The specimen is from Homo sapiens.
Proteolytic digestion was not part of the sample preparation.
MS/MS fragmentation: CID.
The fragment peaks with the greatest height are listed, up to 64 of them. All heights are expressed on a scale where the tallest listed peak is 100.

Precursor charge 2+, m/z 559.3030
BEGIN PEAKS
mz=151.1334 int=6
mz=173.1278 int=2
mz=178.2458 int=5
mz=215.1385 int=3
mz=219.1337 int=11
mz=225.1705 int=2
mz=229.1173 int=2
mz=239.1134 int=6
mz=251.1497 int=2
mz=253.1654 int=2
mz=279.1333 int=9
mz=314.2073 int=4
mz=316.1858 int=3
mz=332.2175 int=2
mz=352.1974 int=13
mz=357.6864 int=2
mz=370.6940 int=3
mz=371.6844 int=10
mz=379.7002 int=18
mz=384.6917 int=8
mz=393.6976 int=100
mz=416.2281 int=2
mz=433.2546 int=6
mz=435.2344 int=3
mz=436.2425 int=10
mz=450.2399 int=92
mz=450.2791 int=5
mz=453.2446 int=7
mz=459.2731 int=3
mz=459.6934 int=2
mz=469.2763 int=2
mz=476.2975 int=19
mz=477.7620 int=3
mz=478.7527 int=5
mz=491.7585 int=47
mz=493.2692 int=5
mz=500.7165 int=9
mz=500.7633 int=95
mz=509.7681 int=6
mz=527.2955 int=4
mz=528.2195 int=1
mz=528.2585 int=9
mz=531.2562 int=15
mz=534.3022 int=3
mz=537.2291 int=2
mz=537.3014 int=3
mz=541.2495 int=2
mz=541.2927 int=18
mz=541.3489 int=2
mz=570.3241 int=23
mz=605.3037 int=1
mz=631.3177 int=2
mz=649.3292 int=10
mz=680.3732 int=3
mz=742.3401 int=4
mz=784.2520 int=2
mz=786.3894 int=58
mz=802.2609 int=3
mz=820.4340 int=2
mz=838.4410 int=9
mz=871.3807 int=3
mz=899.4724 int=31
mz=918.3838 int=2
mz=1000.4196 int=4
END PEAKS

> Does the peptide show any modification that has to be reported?
No reportable modification.

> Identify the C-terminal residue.
V, valine.

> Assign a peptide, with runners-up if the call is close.
* RLYDTHITV - 0.99

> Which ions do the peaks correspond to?
215.14 [IT internal] | 219.13 [y2] | 239.11 [TH internal] | 251.15 [HI internal] | 253.17 [b2-NH3] | 314.21 [y3-H2O] | 332.22 [y3] | 352.20 [THI internal] | 384.69 [b6-H2O^2] | 393.70 [b6^2] | 416.23 [b3-NH3] | 433.25 [b3] | 450.24 [b7^2] | 453.24 [THIT internal] | 469.28 [y4] | 491.76 [b8-H2O^2] | 500.76 [b8^2] | 531.26 [b4-NH3] | 570.32 [y5] | 631.32 [b5-H2O] | 649.33 [b5] | 786.39 [b6] | 899.47 [b7]

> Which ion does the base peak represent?
For m/z 393.6976, the assignment is b6^2: the first 6 residues (RLYDTH), charge 2+.

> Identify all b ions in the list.
b3, b5, b6, b7 and b8.

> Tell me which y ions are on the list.
y2, y3, y4 and y5.